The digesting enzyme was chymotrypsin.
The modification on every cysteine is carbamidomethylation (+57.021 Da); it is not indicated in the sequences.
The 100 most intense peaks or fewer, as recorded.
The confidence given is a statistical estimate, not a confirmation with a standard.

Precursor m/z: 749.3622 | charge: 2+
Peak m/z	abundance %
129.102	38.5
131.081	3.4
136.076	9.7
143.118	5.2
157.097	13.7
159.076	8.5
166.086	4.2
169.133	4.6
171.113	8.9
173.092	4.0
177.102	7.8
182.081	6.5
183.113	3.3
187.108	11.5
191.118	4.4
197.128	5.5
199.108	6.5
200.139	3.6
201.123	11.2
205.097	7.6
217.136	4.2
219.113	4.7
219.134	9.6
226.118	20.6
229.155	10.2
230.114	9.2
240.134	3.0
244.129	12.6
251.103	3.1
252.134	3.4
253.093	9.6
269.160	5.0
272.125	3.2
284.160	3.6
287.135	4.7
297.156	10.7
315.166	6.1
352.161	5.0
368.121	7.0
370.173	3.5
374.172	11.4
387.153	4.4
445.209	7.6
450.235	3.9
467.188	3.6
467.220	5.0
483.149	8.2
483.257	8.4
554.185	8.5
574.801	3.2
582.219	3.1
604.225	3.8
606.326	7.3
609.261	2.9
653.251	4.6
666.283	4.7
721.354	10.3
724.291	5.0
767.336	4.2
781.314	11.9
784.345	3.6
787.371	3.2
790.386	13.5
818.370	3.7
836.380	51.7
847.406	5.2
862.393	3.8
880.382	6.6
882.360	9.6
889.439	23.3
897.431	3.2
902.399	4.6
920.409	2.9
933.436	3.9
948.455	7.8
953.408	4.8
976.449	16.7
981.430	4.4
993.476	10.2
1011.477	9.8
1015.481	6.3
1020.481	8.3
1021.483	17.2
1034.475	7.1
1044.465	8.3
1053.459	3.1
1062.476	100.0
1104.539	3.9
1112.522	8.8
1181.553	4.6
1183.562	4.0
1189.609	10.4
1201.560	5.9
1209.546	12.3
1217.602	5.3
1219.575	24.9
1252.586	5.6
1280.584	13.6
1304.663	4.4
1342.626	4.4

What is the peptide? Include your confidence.
GVSAATGGLADDHDVL - very high

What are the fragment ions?
* 129.102 = a2
* 157.097 = b2
* 226.118 = b3-18
* 244.129 = b3
* 297.156 = b4-18
* 315.166 = b4
* 483.257 = y4
* 784.345 = y7
* 897.431 = y8
* 993.476 = y10-18
* 1011.477 = y10
* 1015.481 = b12
* 1112.522 = y11
* 1183.562 = y12

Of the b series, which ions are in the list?
b2, b3, b4 and b12.

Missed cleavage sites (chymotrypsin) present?
Uncut after L9; total 1.